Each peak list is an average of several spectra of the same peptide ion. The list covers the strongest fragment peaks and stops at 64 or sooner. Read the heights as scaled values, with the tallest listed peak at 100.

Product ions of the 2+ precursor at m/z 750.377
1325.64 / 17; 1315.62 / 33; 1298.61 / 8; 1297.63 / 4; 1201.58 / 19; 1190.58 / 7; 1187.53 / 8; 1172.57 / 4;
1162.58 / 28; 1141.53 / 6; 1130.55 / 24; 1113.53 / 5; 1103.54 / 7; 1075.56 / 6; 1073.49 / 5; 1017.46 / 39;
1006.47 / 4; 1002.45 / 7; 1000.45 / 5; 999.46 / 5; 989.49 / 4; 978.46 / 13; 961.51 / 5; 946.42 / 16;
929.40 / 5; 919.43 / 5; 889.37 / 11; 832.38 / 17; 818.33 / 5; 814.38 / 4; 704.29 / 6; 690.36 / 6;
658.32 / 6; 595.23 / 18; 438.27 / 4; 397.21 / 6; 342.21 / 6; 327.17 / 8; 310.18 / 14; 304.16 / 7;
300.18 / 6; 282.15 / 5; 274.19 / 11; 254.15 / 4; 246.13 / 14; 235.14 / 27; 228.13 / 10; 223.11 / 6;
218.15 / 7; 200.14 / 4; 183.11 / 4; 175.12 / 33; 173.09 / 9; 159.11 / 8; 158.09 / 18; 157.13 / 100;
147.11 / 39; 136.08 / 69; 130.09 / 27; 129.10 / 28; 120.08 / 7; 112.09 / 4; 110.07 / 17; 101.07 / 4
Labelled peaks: immonium Y 136.08 | a2 157.13 | internal IN-CO 200.14 | internal IN 228.13 | b3-NH3 282.15 | y12++ 658.32 | y7-H2O 814.38 | y7 832.38 | y8-NH3 929.40 | y8 946.42 | y9-H2O 999.46 | y9-H2O M+1 1000.45 | y9 1017.46 | y10 1130.55 | y11 1201.58 | y12-H2O 1297.63 | y12-NH3 1298.61 | y12 1315.62
Candidates:
- AINALANPTTNSYK with a sodium ion in place of a proton (+21.982 Da) (unlocalised) (90%)
From protein: Glutamine synthetase (glnA, P0A9C5)
Residues: 308-321

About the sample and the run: Sample organism: Escherichia coli. Fragmentation type: HCD.